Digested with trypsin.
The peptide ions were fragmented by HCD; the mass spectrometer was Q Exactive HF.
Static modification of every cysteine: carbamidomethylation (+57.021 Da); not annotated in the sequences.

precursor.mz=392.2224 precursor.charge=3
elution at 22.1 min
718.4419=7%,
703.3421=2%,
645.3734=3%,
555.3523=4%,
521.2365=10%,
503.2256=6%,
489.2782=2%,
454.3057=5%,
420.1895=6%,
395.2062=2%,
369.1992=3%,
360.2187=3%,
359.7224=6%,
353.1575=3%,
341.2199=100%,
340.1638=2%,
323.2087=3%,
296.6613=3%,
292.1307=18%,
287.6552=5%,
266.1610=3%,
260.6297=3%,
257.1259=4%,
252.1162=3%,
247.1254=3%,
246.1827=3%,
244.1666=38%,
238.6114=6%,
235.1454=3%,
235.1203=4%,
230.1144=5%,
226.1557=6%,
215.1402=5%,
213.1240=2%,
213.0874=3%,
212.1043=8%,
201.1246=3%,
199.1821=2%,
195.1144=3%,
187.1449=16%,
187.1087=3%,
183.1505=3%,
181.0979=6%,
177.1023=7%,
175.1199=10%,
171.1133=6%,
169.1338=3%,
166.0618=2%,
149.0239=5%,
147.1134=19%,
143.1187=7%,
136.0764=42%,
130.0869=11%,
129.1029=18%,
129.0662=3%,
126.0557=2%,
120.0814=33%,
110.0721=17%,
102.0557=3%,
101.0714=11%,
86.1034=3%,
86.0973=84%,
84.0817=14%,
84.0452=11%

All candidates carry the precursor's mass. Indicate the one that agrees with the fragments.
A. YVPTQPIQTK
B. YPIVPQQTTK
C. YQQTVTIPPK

Answer: C
Per candidate, the matched b and y ions number 1 for A, 1 for B and 9 for C.

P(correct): 99%
Peak assignments: 341.2199 is y3; 86.0973 is immonium L/I; 136.0764 is immonium Y; 244.1666 is y2; 147.1134 is y1; 129.1029 is y1-H2O; 292.1307 is b2; 187.1449 is TI-CO internal; 84.0817 is immonium K-NH3; 84.0452 is immonium Q-NH3; 130.0869 is y1-NH3; 101.0714 is immonium Q; 521.2365 is b4; 212.1043 is QT-H2O internal; 420.1895 is b3; 171.1133 is y3^2; 226.1557 is y2-H2O; 503.2256 is b4-H2O; 454.3057 is y4; 215.1402 is TI internal; 230.1144 is QT internal; 555.3523 is y5; 257.1259 is QQ internal; 195.1144 is PP internal; 201.1246 is TV internal; 323.2087 is y3-H2O; 703.3421 is b6-H2O